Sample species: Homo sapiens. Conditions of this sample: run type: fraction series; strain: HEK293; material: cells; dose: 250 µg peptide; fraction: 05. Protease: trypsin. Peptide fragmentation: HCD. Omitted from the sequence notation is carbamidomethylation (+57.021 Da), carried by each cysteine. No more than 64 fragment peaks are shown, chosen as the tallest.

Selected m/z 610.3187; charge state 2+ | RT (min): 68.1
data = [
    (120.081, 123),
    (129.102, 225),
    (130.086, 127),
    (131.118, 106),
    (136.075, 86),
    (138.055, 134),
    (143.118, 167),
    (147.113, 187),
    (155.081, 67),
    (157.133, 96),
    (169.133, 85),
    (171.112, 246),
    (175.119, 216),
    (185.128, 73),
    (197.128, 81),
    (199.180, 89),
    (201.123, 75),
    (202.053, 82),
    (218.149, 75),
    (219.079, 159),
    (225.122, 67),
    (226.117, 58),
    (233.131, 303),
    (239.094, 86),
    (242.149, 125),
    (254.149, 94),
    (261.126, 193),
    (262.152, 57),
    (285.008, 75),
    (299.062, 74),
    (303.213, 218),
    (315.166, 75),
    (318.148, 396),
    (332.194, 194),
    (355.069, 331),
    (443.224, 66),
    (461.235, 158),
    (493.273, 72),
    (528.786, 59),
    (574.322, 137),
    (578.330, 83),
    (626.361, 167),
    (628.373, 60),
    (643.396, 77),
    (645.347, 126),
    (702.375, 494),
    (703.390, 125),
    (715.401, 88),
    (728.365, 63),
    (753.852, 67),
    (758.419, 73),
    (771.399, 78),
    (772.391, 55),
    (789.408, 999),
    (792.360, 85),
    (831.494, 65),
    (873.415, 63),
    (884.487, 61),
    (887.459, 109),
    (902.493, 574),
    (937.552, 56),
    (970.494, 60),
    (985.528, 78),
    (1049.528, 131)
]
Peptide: VAM(ox)LSGALENAK
P(correct): 0.99
Mods: oxidation on M3 | Formula: C51H90N14O18S | Theoretical neutral mass: 1218.6278 Da | Precursor mass error: -4.1 ppm | Bonds covered: 9 of 11 | From protein: Centrosomal protein POC5 (POC5, Q8NA72) | Organism: Homo sapiens | Order taken from the database: V1-A2, G6-A7
Ions assigned: [(147.11, "y1"), (218.15, "y2"), (332.19, "y3"), (461.24, "y4"), (574.32, "y5"), (702.38, "y7"), (789.41, "y8"), (902.49, "y9"), (1049.53, "y10"), (171.11, "b2"), (318.15, "b3"), (129.10, "y1-H2O"), (130.09, "y1-NH3"), (201.12, "y2-NH3"), (315.17, "y3-NH3"), (443.22, "y4-H2O"), (771.40, "y8-H2O"), (884.49, "y9-H2O"), (985.53, "y10-CH4SO"), (254.15, "b3-CH4SO"), (143.12, "a2"), (157.13, "internal AL-CO"), (185.13, "internal AL"), (219.08, "internal AM(ox)"), (233.13, "internal M(ox)L-CO"), (242.15, "internal GAL"), (261.13, "internal M(ox)L")]